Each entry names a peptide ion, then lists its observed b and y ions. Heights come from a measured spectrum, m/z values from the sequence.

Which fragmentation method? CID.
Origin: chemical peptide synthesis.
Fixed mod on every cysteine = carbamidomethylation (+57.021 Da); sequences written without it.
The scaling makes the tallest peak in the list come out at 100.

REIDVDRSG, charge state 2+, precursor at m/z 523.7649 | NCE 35
163.0713 / 1% [y2]
286.1510 / 4% [b2]
319.1725 / 56% [y3]
399.2350 / 5% [b3]
434.1994 / 6% [y4]
442.7329 / 27% [b7^2]
486.2489 / 7% [b8^2]
514.2620 / 100% [b4]
533.2678 / 65% [y5]
613.3304 / 11% [b5]
648.2947 / 5% [y6]
728.3574 / 54% [b6]
761.3788 / 9% [y7]
890.4214 / 8% [y8]

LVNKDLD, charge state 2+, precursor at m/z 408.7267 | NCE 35
134.0448 / 4% [y1]
213.1598 / 30% [b2]
327.2027 / 2% [b3]
342.2080 / 3% [b6^2]
490.2508 / 13% [y4]
570.3246 / 3% [b5]
604.2937 / 100% [y5]
683.4086 / 14% [b6]
703.3621 / 6% [y6]

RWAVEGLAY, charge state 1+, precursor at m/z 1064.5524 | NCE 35
343.1877 / 1% [b2]
414.2248 / 1% [b3]
513.2932 / 5% [b4]
642.3358 / 32% [b5]
699.3573 / 3% [b6]
812.4413 / 6% [b7]
883.4785 / 100% [b8]
908.4512 / 1% [y8]

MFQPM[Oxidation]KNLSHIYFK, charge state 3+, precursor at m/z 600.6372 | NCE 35
279.1162 / 8% [b2]
294.1812 / 3% [y2]
354.1974 / 4% [y5^2]
390.1826 / 2% [b6^2]
397.7134 / 5% [y6^2]
407.1747 / 9% [b3]
447.2040 / 2% [b7^2]
454.2554 / 4% [y7^2]
457.2445 / 8% [y3]
504.2275 / 5% [b4]
511.2769 / 3% [y8^2]
547.2621 / 3% [b9^2]
570.3286 / 11% [y4]
575.3244 / 5% [y9^2]
615.7916 / 4% [b10^2]
648.8421 / 2% [y10^2]
651.2629 / 1% [b5]
672.3336 / 4% [b11^2]
697.3685 / 100% [y11^2]
707.3875 / 11% [y5]
753.8652 / 35% [b12^2]
761.3978 / 13% [y12^2]
779.3578 / 2% [b6]
794.4196 / 15% [y6]
827.3995 / 15% [b13^2]
834.9319 / 21% [y13^2]
893.4008 / 3% [b7]
907.5036 / 2% [y7]
1006.4849 / 1% [b8]
1021.5466 / 1% [y8]
1093.5168 / 2% [b9]

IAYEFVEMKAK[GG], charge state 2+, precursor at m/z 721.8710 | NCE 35
261.1557 / 12% [y1]
332.1928 / 25% [y2]
348.1918 / 13% [b3]
360.6891 / 2% [y5^2]
410.2233 / 4% [y6^2]
460.2878 / 44% [y3]
477.2344 / 29% [b4]
483.7575 / 9% [y7^2]
548.2788 / 7% [y8^2]
556.2783 / 14% [b9^2]
591.3283 / 57% [y4]
591.7968 / 18% [b10^2]
624.3028 / 16% [b5]
629.8105 / 100% [y9^2]
665.3290 / 66% [y10^2]
819.4393 / 60% [y6]
852.4138 / 18% [b7]
966.5077 / 65% [y7]
983.4543 / 24% [b8]
1095.5503 / 22% [y8]
1111.5492 / 2% [b9]
1182.5863 / 9% [b10]
1258.6136 / 13% [y9]
1329.6508 / 2% [y10]

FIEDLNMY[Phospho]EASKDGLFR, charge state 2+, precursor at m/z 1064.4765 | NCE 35
322.1874 / 5% [y2]
390.2024 / 2% [b3]
435.2714 / 5% [y3]
492.2929 / 100% [y4]
505.2293 / 16% [b4]
511.7669 / 4% [y9^2]
607.3198 / 50% [y5]
618.3134 / 9% [b5]
633.2817 / 7% [y10^2]
698.8020 / 7% [y11^2]
732.3563 / 12% [b6]
735.4148 / 23% [y6]
755.8234 / 29% [y12^2]
761.3202 / 7% [b12^2]
812.3655 / 79% [y13^2]
818.8337 / 13% [b13^2]
822.4468 / 60% [y7]
847.3444 / 10% [b14^2]
863.3968 / 17% [b7]
869.8790 / 78% [y14^2]
893.4839 / 56% [y8]
903.8864 / 9% [b15^2]
934.4003 / 56% [y15^2]
977.4207 / 14% [b16^2]
990.9423 / 22% [y16^2]
1022.5266 / 69% [y9]
1106.4264 / 13% [b8]
1235.4690 / 8% [b9]
1265.5562 / 55% [y10]
1306.5061 / 12% [b10]
1393.5382 / 6% [b11]
1396.5967 / 39% [y11]
1510.6396 / 59% [y12]
1521.6332 / 6% [b12]
1623.7236 / 12% [y13]
1636.6600 / 54% [b13]
1693.6815 / 1% [b14]
1738.7506 / 6% [y14]
1806.7656 / 8% [b15]
1867.7932 / 4% [y15]
1953.8340 / 9% [b16]

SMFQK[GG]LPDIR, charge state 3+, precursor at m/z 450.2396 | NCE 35
219.0798 / 5% [b2]
250.6450 / 13% [y4^2]
288.2030 / 10% [y2]
307.1870 / 3% [y5^2]
366.1482 / 4% [b3]
368.6760 / 2% [b5^2]
403.2299 / 11% [y3]
425.2180 / 68% [b6^2]
428.2560 / 3% [y6^2]
492.2853 / 1% [y7^2]
494.2068 / 16% [b4]
500.2827 / 100% [y4]
531.2579 / 2% [b8^2]
565.8195 / 19% [y8^2]
613.3668 / 2% [y5]
631.3397 / 2% [y9^2]
736.3447 / 3% [b5]
849.4287 / 5% [b6]

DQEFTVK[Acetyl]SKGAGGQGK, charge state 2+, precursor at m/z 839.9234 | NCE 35
244.0928 / 4% [b2]
332.1928 / 2% [y3]
373.1354 / 17% [b3]
389.2143 / 6% [y4]
446.2358 / 18% [y5]
480.2671 / 2% [y10^2]
489.2324 / 2% [b8^2]
517.2729 / 10% [y6]
520.2038 / 7% [b4]
529.8013 / 3% [y11^2]
553.2798 / 1% [b9^2]
574.2944 / 61% [y7]
580.3251 / 11% [y12^2]
621.2515 / 8% [b5]
653.8593 / 43% [y13^2]
674.3306 / 4% [b13^2]
702.3893 / 47% [y8]
718.3806 / 34% [y14^2]
720.3199 / 7% [b6]
738.3599 / 2% [b14^2]
766.8706 / 3% [b15^2]
782.4099 / 88% [y15^2]
789.4213 / 83% [y9]
890.4254 / 10% [b7]
959.5269 / 100% [y10]
977.4575 / 7% [b8]
1058.5953 / 40% [y11]
1105.5524 / 3% [b9]
1159.6429 / 52% [y12]
1162.5739 / 6% [b10]
1233.6110 / 14% [b11]
1290.6324 / 5% [b12]
1306.7114 / 18% [y13]
1347.6539 / 1% [b13]
1435.7540 / 7% [y14]
1475.7125 / 5% [b14]
1532.7340 / 3% [b15]

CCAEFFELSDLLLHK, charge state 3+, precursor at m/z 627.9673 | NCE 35
199.1315 / 2% [y3^2]
284.1717 / 12% [y2]
312.2156 / 6% [y5^2]
321.0686 / 10% [b2]
369.7291 / 2% [y6^2]
392.1057 / 8% [b3]
397.2558 / 14% [y3]
413.2451 / 8% [y7^2]
469.7871 / 15% [y8^2]
510.3398 / 14% [y4]
521.1483 / 11% [b4]
534.3084 / 8% [y9^2]
607.8426 / 15% [y10^2]
623.4239 / 5% [y5]
668.2167 / 20% [b5]
681.3768 / 26% [y11^2]
738.4509 / 23% [y6]
745.8981 / 28% [y12^2]
781.4167 / 100% [y13^2]
815.2851 / 21% [b6]
825.4828 / 42% [y7]
861.4320 / 10% [y14^2]
868.3945 / 9% [b14^2]
938.5670 / 17% [y8]
944.3277 / 29% [b7]
1057.4117 / 4% [b8]
1067.6095 / 5% [y9]
1259.4707 / 3% [b10]

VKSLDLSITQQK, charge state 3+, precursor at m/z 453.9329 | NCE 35
147.1128 / 1% [y1]
228.1707 / 5% [b2]
252.6425 / 10% [y4^2]
272.1605 / 1% [b5^2]
275.1714 / 4% [y2]
309.1845 / 28% [y5^2]
315.2027 / 7% [b3]
328.7025 / 13% [b6^2]
352.7005 / 21% [y6^2]
372.2185 / 20% [b7^2]
403.2299 / 16% [y3]
409.2425 / 5% [y7^2]
428.7606 / 33% [b8^2]
466.7560 / 1% [y8^2]
479.2844 / 18% [b9^2]
504.2776 / 100% [y4]
543.3137 / 13% [b5]
566.8140 / 5% [y10^2]
607.3430 / 8% [b11^2]
617.3617 / 26% [y5]
630.8615 / 6% [y11^2]
656.3978 / 18% [b6]
704.3937 / 10% [y6]
743.4298 / 23% [b7]
856.5139 / 4% [b8]

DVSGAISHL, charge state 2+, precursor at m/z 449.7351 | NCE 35
132.1019 / 2% [y1]
215.1026 / 33% [b2]
269.1608 / 5% [y2]
302.1347 / 8% [b3]
342.6874 / 6% [y7^2]
356.1928 / 13% [y3]
359.1561 / 8% [b4]
384.1878 / 18% [b8^2]
392.2216 / 1% [y8^2]
430.1932 / 16% [b5]
469.2769 / 18% [y4]
540.3140 / 5% [y5]
543.2773 / 9% [b6]
597.3355 / 15% [y6]
630.3093 / 4% [b7]
684.3675 / 100% [y7]
767.3682 / 15% [b8]

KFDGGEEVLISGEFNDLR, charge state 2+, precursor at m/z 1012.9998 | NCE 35
288.2030 / 7% [y2]
391.1976 / 7% [b3]
403.2299 / 2% [y3]
488.2427 / 3% [b9^2]
505.2405 / 2% [b5]
517.2729 / 2% [y4]
588.3008 / 1% [b11^2]
616.8115 / 3% [b12^2]
634.2831 / 6% [b6]
664.3413 / 14% [y5]
681.3328 / 2% [b13^2]
763.3257 / 10% [b7]
793.3839 / 6% [y6]
817.9047 / 2% [y15^2]
850.4053 / 26% [y7]
862.3941 / 24% [b8]
869.4020 / 3% [b16^2]
875.4182 / 2% [y16^2]
925.9440 / 2% [b17^2]
937.4374 / 100% [y8]
948.9523 / 9% [y17^2]
975.4782 / 26% [b9]
1050.5215 / 54% [y9]
1088.5623 / 41% [b10]
1163.6055 / 57% [y10]
1175.5942 / 11% [b11]
1232.6157 / 3% [b12]
1262.6740 / 23% [y11]
1361.6583 / 5% [b13]
1391.7166 / 16% [y12]
1508.7268 / 3% [b14]
1520.7592 / 3% [y13]
1577.7805 / 5% [y14]
1622.7697 / 2% [b15]
1634.8020 / 28% [y15]
1737.7966 / 29% [b16]
1749.8290 / 9% [y16]
1850.8807 / 4% [b17]
1896.8973 / 3% [y17]

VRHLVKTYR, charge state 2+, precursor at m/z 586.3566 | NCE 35
175.1190 / 21% [y1]
256.1768 / 37% [b2]
338.1823 / 11% [y2]
439.2299 / 11% [y3]
458.7718 / 95% [y7^2]
499.3007 / 37% [b8^2]
506.3198 / 26% [b4]
536.8223 / 79% [y8^2]
567.3250 / 89% [y4]
605.3882 / 5% [b5]
666.3933 / 21% [y5]
733.4832 / 11% [b6]
779.4774 / 42% [y6]
834.5308 / 21% [b7]
916.5363 / 100% [y7]
997.5942 / 58% [b8]